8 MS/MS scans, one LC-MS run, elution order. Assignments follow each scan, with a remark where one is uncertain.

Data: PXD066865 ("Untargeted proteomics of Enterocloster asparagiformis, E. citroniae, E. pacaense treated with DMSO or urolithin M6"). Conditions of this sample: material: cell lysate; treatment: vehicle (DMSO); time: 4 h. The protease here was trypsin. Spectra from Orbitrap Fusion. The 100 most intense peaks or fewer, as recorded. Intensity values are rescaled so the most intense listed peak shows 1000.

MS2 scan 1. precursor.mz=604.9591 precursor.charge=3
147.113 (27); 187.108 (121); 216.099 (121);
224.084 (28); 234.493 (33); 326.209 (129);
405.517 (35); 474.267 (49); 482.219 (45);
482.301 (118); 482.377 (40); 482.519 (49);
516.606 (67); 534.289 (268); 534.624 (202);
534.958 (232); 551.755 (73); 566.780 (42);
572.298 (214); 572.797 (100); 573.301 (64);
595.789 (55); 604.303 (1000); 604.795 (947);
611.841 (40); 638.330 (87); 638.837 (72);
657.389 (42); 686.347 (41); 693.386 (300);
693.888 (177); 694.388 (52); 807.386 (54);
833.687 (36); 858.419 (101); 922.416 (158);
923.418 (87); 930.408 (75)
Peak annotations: none
Top hit: no reliable match
Measured neutral mass: 1811.855 Da

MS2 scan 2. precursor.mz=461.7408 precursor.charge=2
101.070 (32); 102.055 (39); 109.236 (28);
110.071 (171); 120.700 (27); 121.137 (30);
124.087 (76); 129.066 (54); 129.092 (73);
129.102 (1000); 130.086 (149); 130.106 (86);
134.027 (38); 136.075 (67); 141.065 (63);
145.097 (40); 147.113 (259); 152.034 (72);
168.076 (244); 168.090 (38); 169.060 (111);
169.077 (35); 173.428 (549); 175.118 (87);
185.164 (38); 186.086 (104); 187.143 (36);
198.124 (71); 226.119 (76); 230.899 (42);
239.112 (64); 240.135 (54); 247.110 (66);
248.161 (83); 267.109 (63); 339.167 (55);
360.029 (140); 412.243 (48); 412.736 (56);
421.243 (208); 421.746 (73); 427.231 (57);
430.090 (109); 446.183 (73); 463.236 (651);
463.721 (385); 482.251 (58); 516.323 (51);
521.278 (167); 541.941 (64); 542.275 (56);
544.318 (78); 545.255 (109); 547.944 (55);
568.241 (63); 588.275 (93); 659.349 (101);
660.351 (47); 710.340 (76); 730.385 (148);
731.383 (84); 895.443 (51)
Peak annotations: none
Top hit: no confident match
Measured neutral mass: 921.467 Da

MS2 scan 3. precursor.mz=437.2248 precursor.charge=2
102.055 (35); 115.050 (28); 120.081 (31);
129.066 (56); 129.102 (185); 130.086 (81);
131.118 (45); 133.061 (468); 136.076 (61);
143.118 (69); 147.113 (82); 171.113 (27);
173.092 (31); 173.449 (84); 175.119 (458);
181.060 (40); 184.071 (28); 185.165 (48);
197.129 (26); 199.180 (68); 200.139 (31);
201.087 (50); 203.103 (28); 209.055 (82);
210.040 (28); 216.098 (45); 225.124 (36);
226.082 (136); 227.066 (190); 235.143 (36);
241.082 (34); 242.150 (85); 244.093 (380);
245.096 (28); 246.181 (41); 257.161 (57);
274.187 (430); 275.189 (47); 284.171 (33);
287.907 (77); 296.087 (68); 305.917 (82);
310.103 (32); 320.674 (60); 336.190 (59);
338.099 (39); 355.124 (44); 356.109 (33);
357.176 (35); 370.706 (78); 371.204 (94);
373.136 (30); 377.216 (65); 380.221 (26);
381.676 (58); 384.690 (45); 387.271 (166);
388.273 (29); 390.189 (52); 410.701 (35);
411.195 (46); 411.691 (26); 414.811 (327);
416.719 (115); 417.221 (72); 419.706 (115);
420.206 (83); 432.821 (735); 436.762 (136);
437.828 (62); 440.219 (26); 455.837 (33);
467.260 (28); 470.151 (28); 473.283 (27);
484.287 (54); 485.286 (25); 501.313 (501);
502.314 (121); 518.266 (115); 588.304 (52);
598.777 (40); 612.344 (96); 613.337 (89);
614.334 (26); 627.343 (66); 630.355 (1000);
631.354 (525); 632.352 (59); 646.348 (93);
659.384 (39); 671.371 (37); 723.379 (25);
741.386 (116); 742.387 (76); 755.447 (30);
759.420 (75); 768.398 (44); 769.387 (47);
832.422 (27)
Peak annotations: y1 +R = 175.119 | y2 +V = 274.187 | y3 +I = 387.271 | y4 +N = 501.313 | y5 +E = 630.355 | b2 +DQ = 244.093 | b3 +E = 373.136 | y2-NH3 = 257.161 | y4-NH3 = 484.287 | y5-H2O = 612.344 | y6-NH3 = 741.386 | y6-H2O^2 = 370.706 | b2-H2O = 226.082 | b2-NH3 = 227.066 | b3-H2O = 355.124 | b3-NH3 = 356.109 | b4-NH3 = 470.151 | a2 = 216.098 | int ENI = 357.176 | imm. E = 102.055 | b2 M+1 = 245.096 | y2 M+1 = 275.189 | y3 M+1 = 388.273 | y4-NH3 M+1 = 485.286 | y4 M+1 = 502.314 | y5 M+1 = 631.354 | y5 M+2 = 632.352 | y6-NH3 M+1 = 742.387
Top hit: DQENIVR
Probability: 90%
Chemical formula: C35H60N12O14; Calculated mass: 872.4352 Da; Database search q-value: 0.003; Measured neutral mass: 872.435 Da

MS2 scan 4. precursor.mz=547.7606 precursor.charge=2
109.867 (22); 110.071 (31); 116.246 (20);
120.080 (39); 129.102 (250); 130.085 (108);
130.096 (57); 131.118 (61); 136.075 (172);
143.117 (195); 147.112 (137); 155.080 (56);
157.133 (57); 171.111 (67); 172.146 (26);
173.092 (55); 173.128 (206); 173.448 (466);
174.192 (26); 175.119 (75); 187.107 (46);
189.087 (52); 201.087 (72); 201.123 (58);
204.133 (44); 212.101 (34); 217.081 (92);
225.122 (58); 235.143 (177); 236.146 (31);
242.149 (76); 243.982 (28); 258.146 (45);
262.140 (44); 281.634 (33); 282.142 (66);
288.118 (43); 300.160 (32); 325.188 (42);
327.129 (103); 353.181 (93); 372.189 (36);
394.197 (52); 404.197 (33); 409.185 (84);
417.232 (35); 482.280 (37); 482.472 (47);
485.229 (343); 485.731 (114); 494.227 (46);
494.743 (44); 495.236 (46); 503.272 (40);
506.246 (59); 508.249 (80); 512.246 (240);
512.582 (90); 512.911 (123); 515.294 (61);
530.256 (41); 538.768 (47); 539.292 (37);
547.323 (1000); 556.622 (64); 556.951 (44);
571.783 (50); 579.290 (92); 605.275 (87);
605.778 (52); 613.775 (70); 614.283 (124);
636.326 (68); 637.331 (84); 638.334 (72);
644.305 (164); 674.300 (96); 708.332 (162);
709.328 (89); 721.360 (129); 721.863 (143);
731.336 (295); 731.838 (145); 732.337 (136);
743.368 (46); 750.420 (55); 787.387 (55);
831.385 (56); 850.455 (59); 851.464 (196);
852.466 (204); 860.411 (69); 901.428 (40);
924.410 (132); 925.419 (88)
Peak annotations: y1 +R = 175.119 | y3 +SM[Oxidation] = 409.185 | y4 +V = 508.249 | y5 +A = 579.290 | y6 +E = 708.332 | y8 +SE = 924.410 | b2 +GI = 171.111 | b3 +S = 258.146 | y5-CH4SO = 515.294 | y5-NH3^2 = 281.634 | y8-CH4SO = 860.411 | a2 = 143.117 | y8 M+1 = 925.419
Top hit: GISEEAVSM[Oxidation]R
Probability: 90%
Chemical formula: C43H75N13O18S; Calculated mass: 1093.5074 Da; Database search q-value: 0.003; Measured neutral mass: 1093.507 Da

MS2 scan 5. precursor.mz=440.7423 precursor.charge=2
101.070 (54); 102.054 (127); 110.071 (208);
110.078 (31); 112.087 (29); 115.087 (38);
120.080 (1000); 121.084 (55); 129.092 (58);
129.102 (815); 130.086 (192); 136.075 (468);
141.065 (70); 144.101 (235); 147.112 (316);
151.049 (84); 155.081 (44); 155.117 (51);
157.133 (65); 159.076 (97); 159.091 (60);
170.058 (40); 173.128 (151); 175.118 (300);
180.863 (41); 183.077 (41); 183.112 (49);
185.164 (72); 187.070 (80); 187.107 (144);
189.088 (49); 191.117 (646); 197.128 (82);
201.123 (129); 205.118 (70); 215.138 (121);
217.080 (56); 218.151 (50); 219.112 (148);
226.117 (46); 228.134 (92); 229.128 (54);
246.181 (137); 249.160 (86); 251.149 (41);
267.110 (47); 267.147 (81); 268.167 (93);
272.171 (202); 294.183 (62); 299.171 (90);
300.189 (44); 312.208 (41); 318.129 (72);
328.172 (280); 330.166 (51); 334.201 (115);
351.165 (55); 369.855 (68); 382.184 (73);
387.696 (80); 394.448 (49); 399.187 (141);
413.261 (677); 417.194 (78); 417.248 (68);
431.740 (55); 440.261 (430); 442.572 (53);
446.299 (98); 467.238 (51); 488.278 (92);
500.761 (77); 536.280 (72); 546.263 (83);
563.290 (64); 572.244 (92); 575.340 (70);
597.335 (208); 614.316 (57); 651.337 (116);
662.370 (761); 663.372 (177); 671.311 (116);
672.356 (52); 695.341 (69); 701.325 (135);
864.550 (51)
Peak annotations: y1 +K = 147.112 | y2 +V = 246.181 | y4 +TV = 446.299 | y5 +E = 575.340 | y6 +S = 662.370 | b2 +AF = 219.112 | y1-H2O = 129.102 | y1-NH3 = 130.086 | y4-NH3^2 = 215.138 | a2 = 191.117 | prec-H2O^2 = 431.740 | int TVV = 300.189 | int SET = 318.129 | int ETV = 330.166 | int SETV = 417.194 | imm. E = 102.054 | imm. F = 120.080 | imm. F M+1 = 121.084 | y6 M+1 = 663.372
Top hit: AFSETVVK
Probability: 75%
Alternatives: something unlisted (prob. 25%)
Measured neutral mass: 879.470 Da

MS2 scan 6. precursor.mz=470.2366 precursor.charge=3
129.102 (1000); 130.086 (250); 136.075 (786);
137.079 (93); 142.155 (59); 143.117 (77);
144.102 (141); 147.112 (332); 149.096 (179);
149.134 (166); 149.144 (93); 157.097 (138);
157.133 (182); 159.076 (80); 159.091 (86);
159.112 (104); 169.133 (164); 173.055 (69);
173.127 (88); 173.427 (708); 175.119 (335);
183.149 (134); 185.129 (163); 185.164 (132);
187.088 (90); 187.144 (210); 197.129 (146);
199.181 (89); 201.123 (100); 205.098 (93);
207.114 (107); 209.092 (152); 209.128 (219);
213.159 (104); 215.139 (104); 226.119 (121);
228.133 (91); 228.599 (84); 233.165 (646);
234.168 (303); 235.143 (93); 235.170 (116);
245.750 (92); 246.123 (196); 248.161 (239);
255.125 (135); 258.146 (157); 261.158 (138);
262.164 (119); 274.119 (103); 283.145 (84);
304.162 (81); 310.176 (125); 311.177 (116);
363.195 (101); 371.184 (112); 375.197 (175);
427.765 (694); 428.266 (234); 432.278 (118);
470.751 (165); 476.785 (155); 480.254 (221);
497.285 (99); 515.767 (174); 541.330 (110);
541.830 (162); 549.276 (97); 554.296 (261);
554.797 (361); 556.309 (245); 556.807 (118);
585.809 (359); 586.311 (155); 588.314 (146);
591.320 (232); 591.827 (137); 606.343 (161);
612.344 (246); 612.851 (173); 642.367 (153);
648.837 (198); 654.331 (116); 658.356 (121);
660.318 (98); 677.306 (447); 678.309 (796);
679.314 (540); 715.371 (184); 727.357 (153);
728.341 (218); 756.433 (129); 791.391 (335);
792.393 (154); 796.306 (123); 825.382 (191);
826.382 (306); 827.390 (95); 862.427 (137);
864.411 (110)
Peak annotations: none
Top hit: no reliable match
Measured neutral mass: 1407.688 Da

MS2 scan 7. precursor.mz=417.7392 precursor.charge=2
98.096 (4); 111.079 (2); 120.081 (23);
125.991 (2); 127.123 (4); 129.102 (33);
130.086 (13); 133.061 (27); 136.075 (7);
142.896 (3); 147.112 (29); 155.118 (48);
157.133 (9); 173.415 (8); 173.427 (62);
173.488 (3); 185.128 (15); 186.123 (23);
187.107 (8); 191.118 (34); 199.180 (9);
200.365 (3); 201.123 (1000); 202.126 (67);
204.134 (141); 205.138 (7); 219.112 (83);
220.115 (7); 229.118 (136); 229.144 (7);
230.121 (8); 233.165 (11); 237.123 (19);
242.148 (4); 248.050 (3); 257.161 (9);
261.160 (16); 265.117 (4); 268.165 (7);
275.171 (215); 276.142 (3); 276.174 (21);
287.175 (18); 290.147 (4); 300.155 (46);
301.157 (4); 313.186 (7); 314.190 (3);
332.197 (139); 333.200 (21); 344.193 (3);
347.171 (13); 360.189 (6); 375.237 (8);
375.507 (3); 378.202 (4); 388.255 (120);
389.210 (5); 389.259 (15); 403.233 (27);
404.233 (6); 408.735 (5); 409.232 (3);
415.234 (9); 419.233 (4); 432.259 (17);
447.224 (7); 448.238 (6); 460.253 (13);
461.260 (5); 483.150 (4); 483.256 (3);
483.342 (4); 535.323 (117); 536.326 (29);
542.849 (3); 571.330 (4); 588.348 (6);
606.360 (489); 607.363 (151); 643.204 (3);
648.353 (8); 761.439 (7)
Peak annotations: y1 +K = 147.112 | y3 +QI = 388.255 | y4 +F = 535.323 | y4^2 = 268.165 | y5 +A = 606.360 | b2 +LD = 229.118 | b3 +A = 300.155 | b4 +F = 447.224 | y1-H2O = 129.102 | y1-NH3 = 130.086 | a2 = 201.123 | prec-H2O^2 = 408.735 | int AF-CO = 191.118 | int AF = 219.112 | int QI = 242.148 | int AFQ = 347.171 | int AFQI = 460.253 | imm. F = 120.081 | a2 M+1 = 202.126 | int AF M+1 = 220.115 | b2 M+1 = 230.121 | b3 M+1 = 301.157 | y3 M+1 = 389.259 | prec-H2O^2 M+1 = 409.232 | int AFQI M+1 = 461.260 | y4 M+1 = 536.326 | y5 M+1 = 607.363
Top hit: LDAFQIK
Probability: 65%
Alternatives: something unlisted (prob. 35%)
Measured neutral mass: 833.464 Da

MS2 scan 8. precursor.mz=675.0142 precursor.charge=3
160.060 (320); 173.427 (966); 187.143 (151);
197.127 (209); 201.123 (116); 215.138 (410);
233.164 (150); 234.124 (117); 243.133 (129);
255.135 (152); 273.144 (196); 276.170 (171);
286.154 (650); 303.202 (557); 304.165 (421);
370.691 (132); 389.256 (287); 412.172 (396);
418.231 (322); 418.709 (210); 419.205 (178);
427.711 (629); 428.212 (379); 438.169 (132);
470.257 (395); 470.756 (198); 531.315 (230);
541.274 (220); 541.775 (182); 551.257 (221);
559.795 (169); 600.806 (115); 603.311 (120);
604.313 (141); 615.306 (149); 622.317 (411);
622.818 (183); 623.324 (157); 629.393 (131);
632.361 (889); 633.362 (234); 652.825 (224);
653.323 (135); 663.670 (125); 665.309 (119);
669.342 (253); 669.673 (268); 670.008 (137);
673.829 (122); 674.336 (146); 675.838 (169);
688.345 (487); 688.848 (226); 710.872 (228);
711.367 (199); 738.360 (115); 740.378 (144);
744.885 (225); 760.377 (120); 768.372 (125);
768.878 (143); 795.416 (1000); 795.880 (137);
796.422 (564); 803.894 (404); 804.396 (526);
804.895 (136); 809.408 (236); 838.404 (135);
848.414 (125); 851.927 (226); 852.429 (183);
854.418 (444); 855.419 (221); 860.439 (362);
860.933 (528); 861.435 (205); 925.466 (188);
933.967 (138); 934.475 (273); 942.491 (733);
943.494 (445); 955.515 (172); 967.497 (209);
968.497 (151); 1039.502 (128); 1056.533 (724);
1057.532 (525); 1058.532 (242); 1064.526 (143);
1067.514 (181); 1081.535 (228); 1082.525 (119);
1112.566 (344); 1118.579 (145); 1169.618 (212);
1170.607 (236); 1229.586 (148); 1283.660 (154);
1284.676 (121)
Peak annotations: none
Top hit: no reliable match
Measured neutral mass: 2022.021 Da